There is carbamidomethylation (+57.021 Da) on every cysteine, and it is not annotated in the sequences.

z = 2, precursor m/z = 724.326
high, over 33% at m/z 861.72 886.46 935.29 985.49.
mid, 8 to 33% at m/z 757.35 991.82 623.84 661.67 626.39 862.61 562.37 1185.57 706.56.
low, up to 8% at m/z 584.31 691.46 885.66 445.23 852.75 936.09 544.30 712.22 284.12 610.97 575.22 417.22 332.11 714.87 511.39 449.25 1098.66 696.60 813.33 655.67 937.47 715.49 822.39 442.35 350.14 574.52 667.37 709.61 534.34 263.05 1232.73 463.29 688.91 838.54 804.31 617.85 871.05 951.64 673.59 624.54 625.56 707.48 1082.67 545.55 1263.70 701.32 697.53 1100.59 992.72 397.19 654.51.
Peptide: FDSLVEMDYYR(+10) [confident, 99%]
Explained intensity: 38%; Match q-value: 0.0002; Species: Staphylococcus aureus; Observed mass: 1446.637 Da; Stretches of unproven order: F1-D2
Annotated peaks: b3-18 = 332.11, b3 = 350.14, b4-18 = 445.23, b4 = 463.29, y3 = 511.39, a5 = 534.34, b5-18 = 544.30, b5 = 562.37, y4 = 626.39, b6 = 691.46, precursor-18^2 = 715.49, y5 = 757.35, b7 = 822.39, y6 = 886.46, b8 = 937.47, y7 = 985.49, y8 = 1098.66, b9 = 1100.59, y9 = 1185.57, b10 = 1263.70

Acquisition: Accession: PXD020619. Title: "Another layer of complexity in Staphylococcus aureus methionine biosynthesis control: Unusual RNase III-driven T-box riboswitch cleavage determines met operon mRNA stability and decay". The sample was sourced from Staphylococcus aureus subsp. aureus str. Newman. Peptides were generated by digestion with trypsin. Fragmentation by CID. Fragment tolerance: 0.5 m/z.